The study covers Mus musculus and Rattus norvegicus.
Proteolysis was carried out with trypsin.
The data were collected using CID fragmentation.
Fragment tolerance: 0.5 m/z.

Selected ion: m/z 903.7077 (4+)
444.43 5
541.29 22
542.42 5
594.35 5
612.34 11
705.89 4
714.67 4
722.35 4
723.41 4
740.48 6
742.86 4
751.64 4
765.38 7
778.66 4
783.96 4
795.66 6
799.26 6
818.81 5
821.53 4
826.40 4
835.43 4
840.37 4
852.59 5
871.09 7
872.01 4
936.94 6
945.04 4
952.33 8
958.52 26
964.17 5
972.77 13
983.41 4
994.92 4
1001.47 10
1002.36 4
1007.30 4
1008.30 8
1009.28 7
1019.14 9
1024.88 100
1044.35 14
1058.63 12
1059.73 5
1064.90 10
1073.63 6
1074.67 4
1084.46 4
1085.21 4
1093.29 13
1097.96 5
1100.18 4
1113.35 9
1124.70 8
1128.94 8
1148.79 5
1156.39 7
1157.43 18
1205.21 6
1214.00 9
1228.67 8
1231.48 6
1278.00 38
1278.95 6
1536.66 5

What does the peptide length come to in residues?
It contains 35 residues.

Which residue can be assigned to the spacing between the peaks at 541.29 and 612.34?
Difference 71.05, in line with alanine (A) (residue mass 71.04).

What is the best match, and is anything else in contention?
SHPVDVYAGFLIGAGIAAYLAC(+57.02)HAVGNFQAPPAEK
Confidence: 0.99
Also possible: -

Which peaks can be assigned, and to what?
y5 = 541.29, y6 = 612.34, y7 = 740.48, y9 = 1001.47, y10 = 1058.63, y12 = 1228.67, y17++ = 936.94, y18++ = 972.77, y21++ = 1093.29, y24++ = 1214.00, b10 = 1073.63, b15++ = 742.86, b21++ = 1044.35, b25++ = 1278.00, b28+++ = 958.52, b30+++ = 1024.88, y6-H2O = 594.35, y7-H2O = 722.35, y20++ or y31+++ = 1064.90, y23++ or y11 = 1157.43, y5 M+1 = 542.42, y9 M+1 = 1002.36, y10 M+1 = 1059.73, b10 M+1 = 1074.67

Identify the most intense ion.
Peak m/z 1024.88 -> b30+++: the first 30 residues (SHPVDVYAGFLIGAGIAAYLACHAVGNFQA), charge 3+.

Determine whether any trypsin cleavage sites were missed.
None present.

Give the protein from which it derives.
Phospholipid phosphatase-related protein type 3 (Plppr3, Q7TPB0, Mus musculus), residues 256 to 290; the same sequence is also encoded elsewhere (other genes: 1).

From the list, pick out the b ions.
b10, b15, b21, b25, b28 and b30.